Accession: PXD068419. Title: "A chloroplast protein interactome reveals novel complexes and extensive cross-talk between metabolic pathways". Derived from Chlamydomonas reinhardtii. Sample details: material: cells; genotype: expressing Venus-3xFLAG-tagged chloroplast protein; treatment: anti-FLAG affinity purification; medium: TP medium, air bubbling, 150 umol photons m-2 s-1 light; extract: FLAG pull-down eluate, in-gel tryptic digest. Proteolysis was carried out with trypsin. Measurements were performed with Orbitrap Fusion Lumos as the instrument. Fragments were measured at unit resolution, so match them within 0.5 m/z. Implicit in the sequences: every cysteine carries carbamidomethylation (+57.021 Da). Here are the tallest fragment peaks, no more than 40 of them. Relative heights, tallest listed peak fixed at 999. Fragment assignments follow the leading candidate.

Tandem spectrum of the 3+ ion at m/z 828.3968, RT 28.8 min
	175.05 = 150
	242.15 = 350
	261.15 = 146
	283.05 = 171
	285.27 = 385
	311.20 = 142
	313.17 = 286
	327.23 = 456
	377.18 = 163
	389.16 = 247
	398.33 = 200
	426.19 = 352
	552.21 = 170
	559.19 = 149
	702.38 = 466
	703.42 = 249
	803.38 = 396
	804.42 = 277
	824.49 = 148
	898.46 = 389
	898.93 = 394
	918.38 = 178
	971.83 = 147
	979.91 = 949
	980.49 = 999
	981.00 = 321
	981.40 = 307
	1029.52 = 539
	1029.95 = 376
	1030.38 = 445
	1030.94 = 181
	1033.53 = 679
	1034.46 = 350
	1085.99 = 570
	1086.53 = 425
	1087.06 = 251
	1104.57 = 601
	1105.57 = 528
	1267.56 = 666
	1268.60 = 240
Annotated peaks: y1 = 175.05, y4 = 559.19, y15²⁺ = 898.46, y16²⁺ = 979.91, y17²⁺ = 1029.52, y18²⁺ = 1085.99, b4 = 313.17, b5 = 426.19, b17-H2O²⁺ = 918.38, a5 = 398.33
Call: VGGVLVYSTCSVEEEEDAERVR, 0.90
Theoretical neutral mass: 2482.1646 Da
Mass error: +1.6 ppm
Matched intensity: 26%
Bond coverage: 6 of 21
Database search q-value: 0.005
Source protein: SAM-dependent MTase RsmB/NOP-type domain-containing protein (CHLRE_50g761447v5, A0A2K3CMR1)
Protein positions: 632-653
Organism: Chlamydomonas reinhardtii
Observed mass: 2482.169 Da
Residues whose order the peaks leave open: V1-V4, S8-A18, E19-V21